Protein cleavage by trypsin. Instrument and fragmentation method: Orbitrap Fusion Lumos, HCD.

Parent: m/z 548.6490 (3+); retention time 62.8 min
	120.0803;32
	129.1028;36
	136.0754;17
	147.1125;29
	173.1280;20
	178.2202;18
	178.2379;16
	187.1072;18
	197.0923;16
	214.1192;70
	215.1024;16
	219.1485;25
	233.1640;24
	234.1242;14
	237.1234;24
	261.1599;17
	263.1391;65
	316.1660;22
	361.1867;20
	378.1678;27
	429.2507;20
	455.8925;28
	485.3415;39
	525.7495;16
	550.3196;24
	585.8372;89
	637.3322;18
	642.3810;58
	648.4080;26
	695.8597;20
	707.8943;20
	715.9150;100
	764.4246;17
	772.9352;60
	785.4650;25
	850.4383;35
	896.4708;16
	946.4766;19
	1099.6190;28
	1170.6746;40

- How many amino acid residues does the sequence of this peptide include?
  14 residues in total.

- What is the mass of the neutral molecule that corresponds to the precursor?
  Neutral mass = 3 × (m/z − 1.00728) = 1642.925 Da.

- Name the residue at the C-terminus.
  Residue: lysine (K).

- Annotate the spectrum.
  y1 +K 147.11, y4 +PLK 485.34, y5 +Y 648.41, y6 +H 785.47, y9 +SNL 1099.62, y9^2+ 550.32, y10 +A 1170.67, y10^2+ 585.84, y11^2+ +L 642.38, y12^2+ +F 715.92, y13^2+ +N 772.94, b2 +VN 214.12, b3 +F 361.19, y1-18 129.10, y13-17^2+ 764.42, b2-17 197.09, internal FL-28 233.16, internal FL 261.16, imm F 120.08, imm Y 136.08

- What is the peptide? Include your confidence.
  1. VNFLASNLHYPLKK | high

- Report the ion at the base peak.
  Assignment for m/z 715.9150: y12^2+, i.e. the last 12 residues (FLASNLHYPLKK), charge 2+.

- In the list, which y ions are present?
  y1, y4, y5, y6, y9, y10, y11, y12 and y13.

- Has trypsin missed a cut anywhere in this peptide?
  Yes: after K13 (1 in all).

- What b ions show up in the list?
  b2 and b3.